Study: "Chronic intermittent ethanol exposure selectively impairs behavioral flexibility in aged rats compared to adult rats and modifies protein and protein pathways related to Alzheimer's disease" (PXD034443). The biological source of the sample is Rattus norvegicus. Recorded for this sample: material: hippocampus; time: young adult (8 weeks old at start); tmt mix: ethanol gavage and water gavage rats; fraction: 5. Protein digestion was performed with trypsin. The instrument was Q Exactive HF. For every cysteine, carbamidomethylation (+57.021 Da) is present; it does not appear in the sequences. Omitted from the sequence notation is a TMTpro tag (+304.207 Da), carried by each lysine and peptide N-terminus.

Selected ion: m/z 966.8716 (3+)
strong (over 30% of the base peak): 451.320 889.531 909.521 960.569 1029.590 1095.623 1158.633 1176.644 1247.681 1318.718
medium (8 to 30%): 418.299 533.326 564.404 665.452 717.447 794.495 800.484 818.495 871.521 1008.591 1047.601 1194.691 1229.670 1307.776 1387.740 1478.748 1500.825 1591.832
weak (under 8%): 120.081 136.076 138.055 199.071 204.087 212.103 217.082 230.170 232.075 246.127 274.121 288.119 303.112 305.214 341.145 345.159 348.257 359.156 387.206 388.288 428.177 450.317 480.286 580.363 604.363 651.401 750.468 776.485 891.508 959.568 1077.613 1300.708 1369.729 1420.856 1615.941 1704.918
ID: IN(+0.98)ALTAASEAACLIVSVDETIK
Confidence: firm, 99%
Elemental formula: C114[13C]14H218N26[15N]4O42S; Matched intensity: 90%; Protein match: T-complex protein 1 subunit eta (Cct7, A0A8I6AR12); Taxon: Rattus norvegicus; Measured neutral mass: 2897.593 Da; Residues whose order the peaks leave open: none
Peak assignments: {"internal-SE-H2O": 199.071, "internal-SE": 217.082, "internal-AC": 232.075, "internal-CL-CO": 246.127, "internal-CL": 274.121, "internal-ASE": 288.119, "internal-AAC": 303.112, "intact tag": 305.214, "internal-ACL": 345.159, "internal-AASE": 359.156, "internal-CLI": 387.206, "b1+": 418.299, "y1+": 451.320, "b2+": 533.326, "y2+": 564.404, "b3+": 604.363, "y3+": 665.452, "b4+": 717.447, "y4-H2O+": 776.485, "y4+": 794.495, "b5-H2O+": 800.484, "b5+": 818.495, "b6-H2O+": 871.521, "b6+": 889.531, "y5-H2O+": 891.508, "y5+": 909.521, "b7+": 960.569, "y6+": 1008.591, "b8-H2O+": 1029.590, "b8+": 1047.601, "y7-H2O+": 1077.613, "y7+": 1095.623, "b9-H2O+": 1158.633, "b9+": 1176.644, "y8+": 1194.691, "b10-H2O+": 1229.670, "b10+": 1247.681, "b11-H2O+": 1300.708, "y9+": 1307.776, "b11+": 1318.718, "y10+": 1420.856, "b12+": 1478.748, "b13+": 1591.832, "b14+": 1704.918}